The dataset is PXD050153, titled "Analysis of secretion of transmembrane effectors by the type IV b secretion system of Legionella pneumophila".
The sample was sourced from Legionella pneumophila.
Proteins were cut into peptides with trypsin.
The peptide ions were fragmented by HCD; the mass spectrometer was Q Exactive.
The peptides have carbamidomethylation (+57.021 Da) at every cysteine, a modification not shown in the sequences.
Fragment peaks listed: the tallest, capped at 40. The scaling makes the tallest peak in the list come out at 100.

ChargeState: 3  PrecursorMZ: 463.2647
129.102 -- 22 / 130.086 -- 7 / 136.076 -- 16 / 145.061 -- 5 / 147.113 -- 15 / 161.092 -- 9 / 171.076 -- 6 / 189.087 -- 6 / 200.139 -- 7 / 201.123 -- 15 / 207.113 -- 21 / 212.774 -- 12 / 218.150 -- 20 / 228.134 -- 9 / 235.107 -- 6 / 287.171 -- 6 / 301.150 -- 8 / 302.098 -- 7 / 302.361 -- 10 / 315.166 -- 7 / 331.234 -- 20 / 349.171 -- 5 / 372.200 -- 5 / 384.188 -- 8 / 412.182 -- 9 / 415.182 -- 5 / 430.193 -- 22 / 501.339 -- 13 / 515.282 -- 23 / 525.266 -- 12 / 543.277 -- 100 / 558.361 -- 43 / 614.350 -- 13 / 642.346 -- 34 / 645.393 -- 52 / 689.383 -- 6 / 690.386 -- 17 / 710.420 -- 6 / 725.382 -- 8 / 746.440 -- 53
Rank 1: KGDEIVTSGGILAK
Conf.: firm
Modified residues: none
Calculated mass: 1386.7718 Da
Mass error: +0.3 ppm
Share of listed intensity explained: 83%
Cleavages seen: 10 of 13
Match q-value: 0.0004
Species: Legionella pneumophila
Precursor neutral mass: 1386.772 Da
Residues the ladder does not order: K1-D3, G10-I11
Identified fragments:
147.11  y(1)
218.15  y(2)
331.23  y(3)
501.34  y(5)
558.36  y(6)
645.39  y(7)
746.44  y(8)
301.15  b(3)
430.19  b(4)
543.28  b(5)
642.35  b(6)
372.20  b(7)^2+
129.10  y(1)-H2O
130.09  y(1)-NH3
200.14  y(2)-H2O
201.12  y(2)-NH3
412.18  b(4)-H2O
525.27  b(5)-H2O
725.38  b(7)-H2O
515.28  a(5)
614.35  a(6)
145.06  int SG
161.09  int TS-CO
171.08  int TS-H2O
189.09  int TS
228.13  int GGI
302.10  int GDE
315.17  int SGGI
415.18  int GDEI